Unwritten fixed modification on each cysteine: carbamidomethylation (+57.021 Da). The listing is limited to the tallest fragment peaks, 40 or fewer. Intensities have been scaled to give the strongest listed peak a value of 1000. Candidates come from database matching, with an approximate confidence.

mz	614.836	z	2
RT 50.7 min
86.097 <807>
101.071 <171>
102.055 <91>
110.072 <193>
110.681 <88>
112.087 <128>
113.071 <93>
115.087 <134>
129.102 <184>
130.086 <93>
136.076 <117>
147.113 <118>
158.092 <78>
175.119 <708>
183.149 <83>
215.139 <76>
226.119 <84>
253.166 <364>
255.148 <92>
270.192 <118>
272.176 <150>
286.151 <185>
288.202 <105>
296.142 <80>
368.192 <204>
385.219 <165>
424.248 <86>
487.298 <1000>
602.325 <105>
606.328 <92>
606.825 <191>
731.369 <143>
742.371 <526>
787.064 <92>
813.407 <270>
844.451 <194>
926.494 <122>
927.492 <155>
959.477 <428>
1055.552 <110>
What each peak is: 487.298 y4, 86.097 immonium L/I, 175.119 y1, 742.371 b6, 959.477 y8, 253.166 b2-NH3, 813.407 b7, 368.192 b3-NH3, 844.451 y7, 101.071 immonium Q, 385.219 b3, 112.087 immonium R-NH3, 270.192 b2, 288.202 y2, 102.055 immonium E, 158.092 y1-NH3
Leading candidate: IRDEEVAQLR
ID confidence: uncertain, 60%
Next best: IDREEVAQLR (outside chance, 15%); something unlisted (outside chance, 25%)
The peaks leave doubt about the order of one residue pair.

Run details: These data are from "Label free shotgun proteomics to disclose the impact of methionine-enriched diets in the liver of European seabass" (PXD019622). The biological material was derived from Dicentrarchus labrax. The sample: material: liver; time: 85 days of feeding. Proteins were digested with trypsin. MS instrument: Q Exactive.